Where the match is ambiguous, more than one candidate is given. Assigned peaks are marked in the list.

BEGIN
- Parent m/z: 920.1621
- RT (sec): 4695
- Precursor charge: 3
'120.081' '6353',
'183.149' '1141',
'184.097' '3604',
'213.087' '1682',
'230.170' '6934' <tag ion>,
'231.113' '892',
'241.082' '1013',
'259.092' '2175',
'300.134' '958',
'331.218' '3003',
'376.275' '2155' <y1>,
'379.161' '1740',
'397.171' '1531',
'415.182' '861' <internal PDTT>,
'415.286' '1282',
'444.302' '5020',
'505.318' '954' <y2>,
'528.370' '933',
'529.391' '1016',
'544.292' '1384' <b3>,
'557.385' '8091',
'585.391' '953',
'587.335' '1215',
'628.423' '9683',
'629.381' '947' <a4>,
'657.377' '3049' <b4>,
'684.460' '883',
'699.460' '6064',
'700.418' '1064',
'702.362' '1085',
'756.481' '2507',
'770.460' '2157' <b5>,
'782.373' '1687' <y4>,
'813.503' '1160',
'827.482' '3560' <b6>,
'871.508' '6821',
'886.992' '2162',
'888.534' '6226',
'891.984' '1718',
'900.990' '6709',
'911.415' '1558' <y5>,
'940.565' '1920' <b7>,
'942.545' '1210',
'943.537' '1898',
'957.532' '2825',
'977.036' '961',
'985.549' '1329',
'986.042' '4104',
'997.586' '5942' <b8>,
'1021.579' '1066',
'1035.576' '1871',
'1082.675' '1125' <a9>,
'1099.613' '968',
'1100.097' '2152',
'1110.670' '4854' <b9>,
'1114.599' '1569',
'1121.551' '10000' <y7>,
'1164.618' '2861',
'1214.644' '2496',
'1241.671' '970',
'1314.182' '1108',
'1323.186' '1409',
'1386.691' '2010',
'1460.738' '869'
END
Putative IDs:
* (tmt)-AENIIGLGLPDTTIPIEC(mmts)QEK(tmt) (99%)
Calculated mass: 2757.4698 Da
Intensity explained: 29%
Species: Mus musculus
Neutral mass: 2757.464 Da
Stretches of unproven order: A1-N3, P10-I14, P15-I16, C18-Q19

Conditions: The specimen is from Mus musculus. The sample: strain: C57BL/6J; material: quadriceps muscle; extract: TiO2 phosphopeptide enrichment (acetyl-lysine flow-through); sex: female; mixed groups: young, aged, aged + Corylin, pooled reference. The peptides come from proteins digested with trypsin. Measured on Orbitrap Fusion Lumos.